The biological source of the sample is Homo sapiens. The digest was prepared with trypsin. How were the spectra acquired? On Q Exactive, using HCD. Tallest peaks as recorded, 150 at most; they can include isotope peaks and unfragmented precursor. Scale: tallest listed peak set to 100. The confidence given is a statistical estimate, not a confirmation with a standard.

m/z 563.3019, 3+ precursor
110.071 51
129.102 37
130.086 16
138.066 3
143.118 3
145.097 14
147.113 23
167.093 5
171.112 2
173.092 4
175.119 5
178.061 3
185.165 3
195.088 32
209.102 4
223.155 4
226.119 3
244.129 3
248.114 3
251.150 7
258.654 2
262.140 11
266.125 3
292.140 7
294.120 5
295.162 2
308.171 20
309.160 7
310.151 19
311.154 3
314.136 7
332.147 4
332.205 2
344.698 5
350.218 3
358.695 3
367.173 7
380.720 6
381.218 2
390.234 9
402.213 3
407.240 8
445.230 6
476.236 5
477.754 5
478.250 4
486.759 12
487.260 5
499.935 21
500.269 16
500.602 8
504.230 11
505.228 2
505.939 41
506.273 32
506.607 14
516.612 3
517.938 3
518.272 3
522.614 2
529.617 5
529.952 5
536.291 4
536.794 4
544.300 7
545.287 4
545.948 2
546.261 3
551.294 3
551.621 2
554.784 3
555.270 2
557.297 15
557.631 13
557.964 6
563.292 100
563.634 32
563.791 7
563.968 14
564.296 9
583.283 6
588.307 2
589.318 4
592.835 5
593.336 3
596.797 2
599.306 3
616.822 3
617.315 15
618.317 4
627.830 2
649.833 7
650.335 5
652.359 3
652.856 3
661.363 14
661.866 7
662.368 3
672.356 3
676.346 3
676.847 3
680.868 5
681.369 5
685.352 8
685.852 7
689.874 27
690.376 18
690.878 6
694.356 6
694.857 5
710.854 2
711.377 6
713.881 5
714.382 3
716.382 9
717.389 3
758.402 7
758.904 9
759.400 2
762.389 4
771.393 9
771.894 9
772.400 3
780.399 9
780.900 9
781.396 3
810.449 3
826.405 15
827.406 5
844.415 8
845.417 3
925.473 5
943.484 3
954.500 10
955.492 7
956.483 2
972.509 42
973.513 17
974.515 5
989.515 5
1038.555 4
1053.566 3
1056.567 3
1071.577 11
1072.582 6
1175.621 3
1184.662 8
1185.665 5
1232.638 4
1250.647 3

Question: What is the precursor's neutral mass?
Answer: 1686.884 Da, found by subtracting 1.00728 from the m/z and multiplying the difference by 3.

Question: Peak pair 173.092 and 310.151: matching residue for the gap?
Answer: The two peaks differ by 137.059; this matches histidine (H), residue mass 137.059.

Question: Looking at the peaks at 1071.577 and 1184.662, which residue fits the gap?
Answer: Here the gap is 113.085, a match for leucine or isoleucine (L/I) with its residue mass of 113.084.

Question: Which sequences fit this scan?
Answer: TAHGHLVPDRVDKDK, probability 0.99

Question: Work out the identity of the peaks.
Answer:
m/z 147.11: y_1
m/z 262.14: y_2
m/z 390.23: y_3
m/z 380.72: y_6++
m/z 972.51: y_8
m/z 486.76: y_8++
m/z 1071.58: y_9
m/z 536.29: y_9++
m/z 1184.66: y_10
m/z 592.84: y_10++
m/z 661.36: y_11++
m/z 689.87: y_12++
m/z 758.40: y_13++
m/z 505.94: y_13+++
m/z 529.62: y_14+++
m/z 173.09: b_2
m/z 310.15: b_3
m/z 367.17: b_4
m/z 504.23: b_5
m/z 617.32: b_6
m/z 309.16: b_6++
m/z 716.38: b_7
m/z 358.70: b_7++
m/z 649.83: b_12++
m/z 713.88: b_13++
m/z 771.39: b_14++
m/z 129.10: y_1-H2O
m/z 130.09: y_1-NH3
m/z 244.13: y_2-H2O
m/z 954.50: y_8-H2O
m/z 477.75: y_8-H2O++
m/z 1053.57: y_9-H2O
m/z 652.36: y_11-H2O++
m/z 680.87: y_12-H2O++
m/z 292.14: b_3-H2O
m/z 599.31: b_6-H2O
m/z 762.39: b_14-H2O++
m/z 145.10: a_2
m/z 476.24: a_5
m/z 589.32: a_6
m/z 557.30: p-H2O+++
m/z 167.09: internal HG-CO
m/z 195.09: internal HG
m/z 209.10: internal AH
m/z 223.16: internal HL-CO
m/z 251.15: internal HL
m/z 266.13: internal AHG
m/z 308.17: internal GHL
m/z 332.15: internal HGH
m/z 350.22: internal HLV
m/z 407.24: internal GHLV
m/z 445.23: internal HGHL
m/z 583.28: internal PDRVD
m/z 711.38: internal PDRVDK
m/z 110.07: immonium H
m/z 311.15: b_3 13C
m/z 381.22: y_6++ 13C
m/z 487.26: y_8++ 13C
m/z 506.27: y_13+++ 13C
m/z 506.61: y_13+++ 13C2
m/z 529.95: y_14+++ 13C
m/z 536.79: y_9++ 13C
m/z 557.63: p-H2O+++ 13C
m/z 557.96: p-H2O+++ 13C2
m/z 593.34: y_10++ 13C
m/z 618.32: b_6 13C
m/z 650.34: b_12++ 13C
m/z 652.86: y_11-H2O++ 13C
m/z 661.87: y_11++ 13C
m/z 662.37: y_11++ 13C2
m/z 681.37: y_12-H2O++ 13C
m/z 690.38: y_12++ 13C
m/z 690.88: y_12++ 13C2
m/z 714.38: b_13++ 13C
m/z 717.39: b_7 13C
m/z 758.90: y_13++ 13C
m/z 759.40: y_13++ 13C2
m/z 771.89: b_14++ 13C
m/z 772.40: b_14++ 13C2
m/z 973.51: y_8 13C
m/z 974.52: y_8 13C2
m/z 1072.58: y_9 13C
m/z 1185.67: y_10 13C